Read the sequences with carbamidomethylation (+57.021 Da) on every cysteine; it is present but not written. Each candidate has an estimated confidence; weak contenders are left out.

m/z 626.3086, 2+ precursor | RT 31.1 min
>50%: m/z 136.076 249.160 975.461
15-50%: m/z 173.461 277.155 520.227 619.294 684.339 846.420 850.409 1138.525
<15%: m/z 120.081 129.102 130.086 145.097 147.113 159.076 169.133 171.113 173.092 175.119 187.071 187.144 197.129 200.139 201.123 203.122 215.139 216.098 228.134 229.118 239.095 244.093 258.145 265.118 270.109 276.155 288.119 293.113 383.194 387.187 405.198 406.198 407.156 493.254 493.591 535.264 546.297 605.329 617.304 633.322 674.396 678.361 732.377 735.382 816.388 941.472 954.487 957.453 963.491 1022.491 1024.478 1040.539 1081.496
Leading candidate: LYENIVDEEK (confidence 99%)
Mods: none | Monoisotopic mass: 1250.6030 Da | Error: -0.3 ppm | Bond coverage: 9 of 9 | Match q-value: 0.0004 | Precursor neutral mass: 1250.603 Da | Order taken from the database: none
Peak assignments: 129.10: y(1)-H2O, 130.09: y(1)-NH3, 136.08: imm(Y), 147.11: y(1), 200.14: int NI-CO, 216.10: int EN-CO, 228.13: int NI, 244.09: int EN, 249.16: a(2), 258.15: y(2)-H2O, 265.12: int YE-CO, 276.16: y(2), 277.16: b(2), 293.11: int YE, 387.19: y(3)-H2O, 405.20: y(3), 406.20: b(3), 407.16: int YEN, 520.23: y(4), 605.33: a(5), 617.30: precursor-H2O 2+, 619.29: y(5), 633.32: b(5), 732.38: y(6), 846.42: y(7), 957.45: y(8)-H2O, 975.46: y(8), 1138.53: y(9)
Likely interfering peptide: DATIDGSTMIAR/2 at m/z 625.81, with 175.12: y(1), 187.07: b(2), 288.12: b(3), 678.36: y(6), 735.38: y(7), 850.41: y(8), 963.49: y(9)

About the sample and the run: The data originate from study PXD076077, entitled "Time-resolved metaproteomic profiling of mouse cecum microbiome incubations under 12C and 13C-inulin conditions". The proteins were cleaved with trypsin. Note that the data were acquired on Orbitrap Fusion with HCD fragmentation.